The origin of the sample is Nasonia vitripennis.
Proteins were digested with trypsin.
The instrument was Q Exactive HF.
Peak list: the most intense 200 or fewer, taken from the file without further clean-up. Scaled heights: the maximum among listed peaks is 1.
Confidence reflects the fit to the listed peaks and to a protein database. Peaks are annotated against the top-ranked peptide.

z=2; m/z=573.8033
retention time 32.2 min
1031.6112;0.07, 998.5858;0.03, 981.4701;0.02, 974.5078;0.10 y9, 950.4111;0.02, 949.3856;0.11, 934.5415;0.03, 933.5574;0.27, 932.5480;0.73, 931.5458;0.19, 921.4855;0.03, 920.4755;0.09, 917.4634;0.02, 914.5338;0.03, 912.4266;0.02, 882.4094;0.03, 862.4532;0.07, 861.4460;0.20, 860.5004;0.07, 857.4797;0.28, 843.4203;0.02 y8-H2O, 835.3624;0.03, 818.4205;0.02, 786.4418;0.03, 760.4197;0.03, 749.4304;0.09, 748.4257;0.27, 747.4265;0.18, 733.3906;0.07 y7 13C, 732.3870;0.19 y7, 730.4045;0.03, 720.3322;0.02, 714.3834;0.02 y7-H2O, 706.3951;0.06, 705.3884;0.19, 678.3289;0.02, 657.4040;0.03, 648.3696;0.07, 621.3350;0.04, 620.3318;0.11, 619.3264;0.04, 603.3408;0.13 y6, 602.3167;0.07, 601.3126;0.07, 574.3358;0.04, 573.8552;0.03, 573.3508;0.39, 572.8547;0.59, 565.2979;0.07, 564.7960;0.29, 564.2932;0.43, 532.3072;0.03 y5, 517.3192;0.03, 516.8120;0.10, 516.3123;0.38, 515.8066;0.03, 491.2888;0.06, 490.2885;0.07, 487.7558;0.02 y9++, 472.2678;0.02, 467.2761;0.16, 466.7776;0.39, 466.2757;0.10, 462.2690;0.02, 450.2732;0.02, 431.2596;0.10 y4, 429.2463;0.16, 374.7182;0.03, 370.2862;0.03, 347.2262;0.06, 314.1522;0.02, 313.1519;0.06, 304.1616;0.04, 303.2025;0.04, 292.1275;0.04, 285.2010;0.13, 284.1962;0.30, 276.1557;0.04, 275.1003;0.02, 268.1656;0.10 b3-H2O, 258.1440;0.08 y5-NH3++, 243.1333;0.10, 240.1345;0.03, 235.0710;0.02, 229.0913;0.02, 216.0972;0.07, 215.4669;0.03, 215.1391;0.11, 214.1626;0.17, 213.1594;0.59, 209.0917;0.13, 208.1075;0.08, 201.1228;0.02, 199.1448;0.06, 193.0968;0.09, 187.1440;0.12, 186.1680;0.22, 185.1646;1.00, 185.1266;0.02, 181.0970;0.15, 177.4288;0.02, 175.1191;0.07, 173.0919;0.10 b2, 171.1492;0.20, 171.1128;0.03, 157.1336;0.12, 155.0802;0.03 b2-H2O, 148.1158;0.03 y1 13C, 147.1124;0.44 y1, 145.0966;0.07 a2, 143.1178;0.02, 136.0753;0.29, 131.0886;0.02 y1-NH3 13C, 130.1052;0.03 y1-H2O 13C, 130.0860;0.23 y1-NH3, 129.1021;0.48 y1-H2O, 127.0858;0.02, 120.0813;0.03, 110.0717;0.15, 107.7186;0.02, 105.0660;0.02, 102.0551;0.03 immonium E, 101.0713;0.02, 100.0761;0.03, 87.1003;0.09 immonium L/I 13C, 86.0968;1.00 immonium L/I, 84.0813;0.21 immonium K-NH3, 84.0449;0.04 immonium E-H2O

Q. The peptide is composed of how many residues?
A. Its length is 11 residues.

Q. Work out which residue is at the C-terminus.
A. Lysine, i.e. K.

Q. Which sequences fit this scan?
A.
* ATIEEATNAVK	very high
Likely interfering peptide: IVAIKETLEK, charge 2, m/z 572.35; its peaks: b2 213.1594, y2 276.1557, b3 284.1962, y4 490.2885, y5 619.3264, y6 747.4265, y7 860.5004, y8 931.5458